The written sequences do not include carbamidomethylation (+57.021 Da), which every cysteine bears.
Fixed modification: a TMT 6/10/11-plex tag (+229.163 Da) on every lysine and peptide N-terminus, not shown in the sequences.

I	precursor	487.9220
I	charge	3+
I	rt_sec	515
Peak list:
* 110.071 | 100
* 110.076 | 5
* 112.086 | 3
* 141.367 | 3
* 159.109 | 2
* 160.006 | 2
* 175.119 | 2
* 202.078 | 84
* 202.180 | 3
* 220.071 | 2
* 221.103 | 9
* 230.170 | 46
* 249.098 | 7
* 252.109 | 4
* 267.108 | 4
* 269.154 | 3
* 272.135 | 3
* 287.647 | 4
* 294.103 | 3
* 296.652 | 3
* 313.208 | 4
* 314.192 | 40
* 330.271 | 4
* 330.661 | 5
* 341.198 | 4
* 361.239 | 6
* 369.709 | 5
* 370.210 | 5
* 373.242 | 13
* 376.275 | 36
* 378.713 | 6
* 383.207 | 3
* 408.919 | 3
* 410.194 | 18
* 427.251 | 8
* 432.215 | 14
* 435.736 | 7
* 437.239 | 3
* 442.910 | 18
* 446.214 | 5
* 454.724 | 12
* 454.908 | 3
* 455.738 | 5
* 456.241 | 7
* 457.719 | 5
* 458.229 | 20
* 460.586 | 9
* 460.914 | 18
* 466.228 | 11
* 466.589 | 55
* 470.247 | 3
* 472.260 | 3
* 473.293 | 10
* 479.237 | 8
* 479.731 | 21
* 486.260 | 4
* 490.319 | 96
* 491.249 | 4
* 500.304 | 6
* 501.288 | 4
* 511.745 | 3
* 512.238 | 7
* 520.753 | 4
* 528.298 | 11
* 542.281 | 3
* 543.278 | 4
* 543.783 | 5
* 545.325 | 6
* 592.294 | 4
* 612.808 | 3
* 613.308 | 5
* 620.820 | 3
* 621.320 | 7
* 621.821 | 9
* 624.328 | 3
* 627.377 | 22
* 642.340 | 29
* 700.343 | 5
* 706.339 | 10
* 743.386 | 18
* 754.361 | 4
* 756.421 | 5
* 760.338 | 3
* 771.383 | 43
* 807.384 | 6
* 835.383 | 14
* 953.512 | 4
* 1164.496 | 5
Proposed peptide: M(ox)NTNEHNK
Reliability: almost certain
Bond coverage: 7 of 7 | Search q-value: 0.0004 | Precursor neutral mass: 1460.744 Da | Cleavage: one end was not made by the enzyme
Marked peaks:
y1	376.28
y2	490.32
y3	627.38
y3++	314.19
y4	756.42
y4++	378.71
y5++	435.74
y6++	486.26
y7++	543.28
b2	491.25
b3	592.29
b4	706.34
b5	835.38
y2-NH3	473.29
y4-H2O++	369.71
b2-CH4SO	427.25
b3-CH4SO	528.30
b4-CH4SO	642.34
b5-CH4SO	771.38
a5	807.38
parent-CH4SO+++	466.59
imm(H)	110.07
whole tag	230.17
y7++ M+1	543.78

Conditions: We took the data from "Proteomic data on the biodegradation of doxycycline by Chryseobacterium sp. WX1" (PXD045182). Species: Chryseobacterium sp. P567. Recorded for this sample: strain: WX1; material: cells; time: 24 h; medium: doxycycline degradation medium. Digest: trypsin. Tandem mass spectra were obtained on Orbitrap Exploris 480 by means of HCD fragmentation.